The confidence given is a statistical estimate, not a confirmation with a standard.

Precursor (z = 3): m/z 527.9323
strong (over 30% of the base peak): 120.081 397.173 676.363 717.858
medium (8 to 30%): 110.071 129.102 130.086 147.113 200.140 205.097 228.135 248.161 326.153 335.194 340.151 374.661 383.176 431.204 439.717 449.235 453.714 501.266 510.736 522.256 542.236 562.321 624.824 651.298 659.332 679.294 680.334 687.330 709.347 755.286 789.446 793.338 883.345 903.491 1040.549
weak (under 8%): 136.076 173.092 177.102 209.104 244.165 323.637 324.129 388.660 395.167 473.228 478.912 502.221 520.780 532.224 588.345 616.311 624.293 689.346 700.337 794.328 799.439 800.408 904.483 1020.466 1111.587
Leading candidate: FGEHAHNININSTK
How sure: very strong
Formula: C68H104N22O22
Calculated monoisotopic mass: 1580.7696 Da
Error: +3.5 ppm
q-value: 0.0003
Precursor neutral mass: 1580.775 Da
Termini: one end was not made by the enzyme
Order not shown by the fragments: none
Assigned peaks: 110.071 (imm. H); 120.081 (imm. F); 129.102 (y1-H2O); 130.086 (y1-NH3); 147.113 (y1); 177.102 (a2); 200.140 (NI-CO internal); 205.097 (b2); 209.104 (HA internal); 228.135 (NI internal); 248.161 (y2); 324.129 (GEH internal); 335.194 (y3); 340.151 (b6^2); 388.660 (b7-NH3^2); 395.167 (GEHA internal); 397.173 (b7^2); 449.235 (y4); 453.714 (b8^2); 502.221 (b9-NH3^2); 510.736 (b9^2); 520.780 (y9^2); 522.256 (precursor-NH3^3); 542.236 (b5); 562.321 (y5); 616.311 (y11-NH3^2); 624.824 (y11^2); 651.298 (a6); 659.332 (y6-NH3); 676.363 (y6); 679.294 (b6); 689.346 (y12^2); 717.858 (y13^2); 789.446 (y7); 793.338 (b7); 903.491 (y8); 1020.466 (b9); 1040.549 (y9); 1111.587 (y10)

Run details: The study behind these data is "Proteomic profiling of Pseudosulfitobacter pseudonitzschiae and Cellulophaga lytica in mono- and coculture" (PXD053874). Species in the dataset: Cellulophaga lytica and Pseudosulfitobacter pseudonitzschiae. Recorded for this sample: material: cells from agar colonies; medium: RMAR agar (1.2% agar). The proteins were cleaved with trypsin. MS instrument: Orbitrap Exploris 480 | fragmentation: HCD.